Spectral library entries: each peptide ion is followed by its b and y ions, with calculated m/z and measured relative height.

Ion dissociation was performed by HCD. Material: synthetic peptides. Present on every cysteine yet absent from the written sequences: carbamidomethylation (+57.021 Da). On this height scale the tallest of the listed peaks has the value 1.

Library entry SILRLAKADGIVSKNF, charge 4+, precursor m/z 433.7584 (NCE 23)
<pre>
#1 166.0863 : 0.09 y1
#2 201.1234 : 0.19 b2
#3 248.1317 : 0.05 y4²⁺
#4 280.1292 : 0.10 y2
#5 297.6659 : 0.31 y5²⁺
#6 314.2074 : 0.02 b3
#7 408.2242 : 0.12 y3
#8 427.2845 : 0.02 b8²⁺
#9 470.3085 : 0.07 b4
#10 484.7980 : 0.10 b9²⁺
#11 495.2562 : 1.00 y4
#12 511.3033 : 0.60 y14³⁺
#13 513.3087 : 0.49 b10²⁺
#14 522.9824 : 0.04 b15³⁺
#15 548.9980 : 0.04 y15³⁺
#16 569.8508 : 0.73 b11²⁺
#17 583.3926 : 0.04 b5
#18 594.3246 : 0.44 y5
#19 619.3850 : 0.03 b12²⁺
#20 654.4297 : 0.34 b6
#21 726.9485 : 0.05 b14²⁺
#22 782.5247 : 0.05 b7
#23 853.5618 : 0.02 b8
#24 968.5887 : 0.03 b9
</pre>

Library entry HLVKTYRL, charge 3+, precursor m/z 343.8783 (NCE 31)
<pre>
#1 132.1019 : 0.02 y1
#2 226.1368 : 0.02 y3²⁺
#3 251.1503 : 1.00 b2
#4 276.6606 : 0.02 y4²⁺
#5 288.2030 : 0.19 y2
#6 290.1843 : 0.06 b5²⁺
#7 340.7081 : 0.05 y5²⁺
#8 350.2187 : 0.29 b3
#9 390.2423 : 0.04 y6²⁺
#10 446.7844 : 0.02 y7²⁺
#11 451.2664 : 0.81 y3
#12 478.3136 : 0.04 b4
#13 552.3140 : 0.76 y4
#14 680.4090 : 0.16 y5
#15 779.4774 : 0.03 y6
</pre>

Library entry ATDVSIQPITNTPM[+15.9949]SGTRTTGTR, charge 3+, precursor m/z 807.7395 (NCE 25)
<pre>
#1 173.0921 : 0.02 b2
#2 288.1190 : 0.12 b3
#3 387.1874 : 0.07 b4
#4 474.2195 : 0.06 b5
#5 587.3035 : 0.04 b6
#6 590.7906 : 0.02 y11²⁺
#7 641.3145 : 0.02 y12²⁺
#8 698.3359 : 0.03 y13²⁺
#9 715.3621 : 0.05 b7
#10 748.8597 : 0.05 y14²⁺
#11 805.4017 : 0.03 y15²⁺
#12 853.9282 : 1.00 y16²⁺
#13 917.9575 : 0.42 y17²⁺
#14 974.4995 : 0.15 y18²⁺
#15 1018.0155 : 0.31 y19²⁺
#16 1067.5497 : 0.02 y20²⁺
#17 1125.0631 : 0.05 y21²⁺
</pre>

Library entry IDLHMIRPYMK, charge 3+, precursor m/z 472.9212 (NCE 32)
<pre>
#1 147.1128 : 0.18 y1
#2 229.1183 : 0.21 b2
#3 278.1533 : 0.07 y2
#4 404.2309 : 0.03 y6²⁺
#5 440.2471 : 0.03 b7²⁺
#6 441.2166 : 0.01 y3
#7 469.7512 : 0.15 y7²⁺
#8 479.2613 : 0.03 b4
#9 488.7735 : 0.02 b8²⁺
#10 538.2694 : 1.00 y4
#11 570.3051 : 0.10 b9²⁺
#12 594.8226 : 0.37 y9²⁺
#13 610.3018 : 0.04 b5
#14 635.8254 : 0.04 b10²⁺
#15 652.3361 : 0.86 y10²⁺
#16 694.3705 : 0.10 y5
#17 807.4545 : 0.25 y6
#18 938.4951 : 0.45 y7
#19 1075.5540 : 0.05 y8
</pre>

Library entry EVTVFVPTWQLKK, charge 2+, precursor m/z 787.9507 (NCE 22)
<pre>
#1 147.1128 : 0.04 y1
#2 229.1183 : 0.05 b2
#3 275.2078 : 0.03 y2
#4 330.1660 : 0.11 b3
#5 388.2918 : 0.02 y3
#6 429.2344 : 0.12 b4
#7 516.3504 : 0.02 y4
#8 573.8372 : 0.02 y9²⁺
#9 576.3028 : 0.22 b5
#10 623.3713 : 0.08 y10²⁺
#11 673.8952 : 0.35 y11²⁺
#12 675.3712 : 0.22 b6
#13 723.4294 : 0.01 y12²⁺
#14 900.5302 : 1.00 y7
#15 999.5986 : 0.31 y8
#16 1146.6670 : 0.43 y9
#17 1245.7354 : 0.07 y10
#18 1346.7831 : 0.09 y11
</pre>

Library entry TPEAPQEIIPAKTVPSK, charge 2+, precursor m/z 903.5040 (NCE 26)
<pre>
#1 147.1128 : 0.02 y1
#2 199.1077 : 0.12 b2
#3 328.1503 : 0.19 b3
#4 331.1976 : 1.00 y3
#5 399.1874 : 0.61 b4
#6 430.2660 : 0.07 y4
#7 496.2402 : 0.01 b5
#8 531.3137 : 0.09 y5
#9 624.2988 : 0.05 b6
#10 659.4086 : 0.02 y6
#11 688.8746 : 0.02 b13²⁺
#12 704.4139 : 0.95 y13²⁺
#13 738.4089 : 0.05 b14²⁺
#14 739.9325 : 0.40 y14²⁺
#15 753.3414 : 0.11 b7
#16 804.4538 : 0.20 y15²⁺
#17 827.4985 : 0.72 y8
#18 830.4512 : 0.02 b16²⁺
#19 852.9802 : 0.19 y16²⁺
#20 866.4254 : 0.17 b8
#21 940.5826 : 0.28 y9
#22 979.5095 : 0.45 b9
#23 1053.6666 : 0.16 y10
#24 1182.7092 : 0.10 y11
#25 1275.6943 : 0.02 b12
#26 1310.7678 : 0.03 y12
#27 1376.7421 : 0.05 b13
#28 1407.8206 : 0.66 y13
#29 1475.8104 : 0.37 b14
#30 1478.8577 : 0.06 y14
#31 1607.9003 : 0.03 y15
</pre>

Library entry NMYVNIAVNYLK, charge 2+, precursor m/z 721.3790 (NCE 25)
<pre>
#1 147.1128 : 0.08 y1
#2 246.0907 : 0.67 b2
#3 260.1969 : 0.07 y2
#4 409.1540 : 0.94 b3
#5 423.2602 : 0.06 y3
#6 508.2224 : 0.15 b4
#7 537.3031 : 0.18 y4
#8 598.8373 : 0.05 y10²⁺
#9 622.2654 : 0.04 b5
#10 636.3715 : 0.19 y5
#11 664.3575 : 0.03 y11²⁺
#12 707.4086 : 0.72 y6
#13 735.3494 : 0.14 b6
#14 806.3865 : 0.03 b7
#15 820.4927 : 0.22 y7
#16 905.4550 : 0.02 b8
#17 934.5356 : 1.00 y8
#18 1033.6040 : 0.90 y9
#19 1182.5612 : 0.03 b10
#20 1196.6674 : 0.90 y10
</pre>

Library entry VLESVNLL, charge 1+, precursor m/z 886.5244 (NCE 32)
<pre>
#1 213.1598 : 1.00 b2
#2 245.1860 : 0.12 y2
#3 342.2024 : 0.50 b3
#4 359.2289 : 0.07 y3
#5 429.2344 : 0.47 b4
#6 458.2973 : 0.03 y4
#7 528.3028 : 0.21 b5
#8 642.3457 : 0.26 b6
#9 755.4298 : 0.37 b7
</pre>

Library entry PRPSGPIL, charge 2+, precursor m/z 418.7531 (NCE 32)
<pre>
#1 132.1019 : 0.14 y1
#2 248.1373 : 0.03 b5²⁺
#3 254.1611 : 0.07 b2
#4 296.6637 : 0.35 b6²⁺
#5 353.2057 : 0.01 b7²⁺
#6 438.2459 : 0.01 b4
#7 495.2674 : 1.00 b5
#8 592.3202 : 0.03 b6
#9 705.4042 : 0.13 b7
</pre>

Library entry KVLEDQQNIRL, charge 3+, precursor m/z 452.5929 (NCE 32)
<pre>
#1 132.1019 : 0.07 y1
#2 228.1707 : 0.10 b2
#3 235.6523 : 0.01 b4²⁺
#4 288.2030 : 0.50 y2
#5 293.1658 : 0.02 b5²⁺
#6 341.2547 : 0.27 b3
#7 401.2871 : 0.44 y3
#8 470.2973 : 0.17 b4
#9 478.2458 : 0.02 b8²⁺
#10 515.3300 : 1.00 y4
#11 585.3243 : 0.33 b5
#12 643.3886 : 0.43 y5
#13 713.3828 : 0.16 b6
#14 771.4471 : 0.01 y6
#15 841.4414 : 0.03 b7
#16 886.4741 : 0.02 y7
</pre>

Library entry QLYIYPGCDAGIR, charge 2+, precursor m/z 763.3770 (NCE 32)
<pre>
#1 175.1190 : 0.04 y1
#2 242.1499 : 0.21 b2
#3 345.2245 : 0.01 y3
#4 405.2133 : 0.36 b3
#5 416.2616 : 0.19 y4
#6 423.2003 : 0.11 y8²⁺
#7 504.7320 : 0.05 y9²⁺
#8 518.2973 : 0.05 b4
#9 531.2885 : 0.02 y5
#10 691.3192 : 0.02 y6
#11 748.3406 : 0.08 y7
#12 845.3934 : 1.00 y8
#13 1008.4567 : 0.50 y9
#14 1121.5408 : 0.22 y10
#15 1284.6041 : 0.27 y11
</pre>

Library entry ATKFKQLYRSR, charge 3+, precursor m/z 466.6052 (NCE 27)
<pre>
#1 173.0921 : 0.07 b2
#2 175.1190 : 0.02 y1
#3 301.1870 : 0.02 b3
#4 409.2502 : 0.40 b7²⁺
#5 411.7327 : 0.06 y6²⁺
#6 448.2554 : 0.03 b4
#7 475.7802 : 0.25 y7²⁺
#8 549.3143 : 1.00 y8²⁺
#9 613.3618 : 0.71 y9²⁺
#10 663.8857 : 0.10 y10²⁺
</pre>

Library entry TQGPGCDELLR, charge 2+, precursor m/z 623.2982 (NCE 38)
<pre>
#1 175.1190 : 0.30 y1
#2 230.1135 : 0.42 b2
#3 287.1350 : 0.12 b3
#4 288.2030 : 0.10 y2
#5 401.2871 : 0.15 y3
#6 403.1973 : 0.02 y6²⁺
#7 480.2344 : 0.31 y8²⁺
#8 508.7451 : 0.05 y9²⁺
#9 530.3297 : 0.38 y4
#10 645.3566 : 0.24 y5
#11 805.3873 : 0.18 y6
#12 862.4088 : 0.49 y7
#13 959.4615 : 0.40 y8
#14 1016.4830 : 1.00 y9
</pre>

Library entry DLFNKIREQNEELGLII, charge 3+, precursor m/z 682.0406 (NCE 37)
<pre>
#1 132.1019 : 1.00 y1
#2 229.1183 : 0.86 b2
#3 245.1860 : 0.73 y2
#4 376.1867 : 0.32 b3
#5 490.2296 : 0.10 b4
#6 572.8091 : 0.06 b9²⁺
#7 618.3246 : 0.06 b5
#8 629.8306 : 0.10 b10²⁺
#9 694.3519 : 0.33 b11²⁺
#10 731.4086 : 0.12 b6
#11 758.8732 : 0.69 b12²⁺
#12 815.4152 : 0.12 b13²⁺
#13 843.9259 : 0.56 b14²⁺
#14 1016.5524 : 0.04 b8
#15 1144.6110 : 0.04 b9
#16 1258.6538 : 0.03 b10
#17 1387.6964 : 0.03 b11
</pre>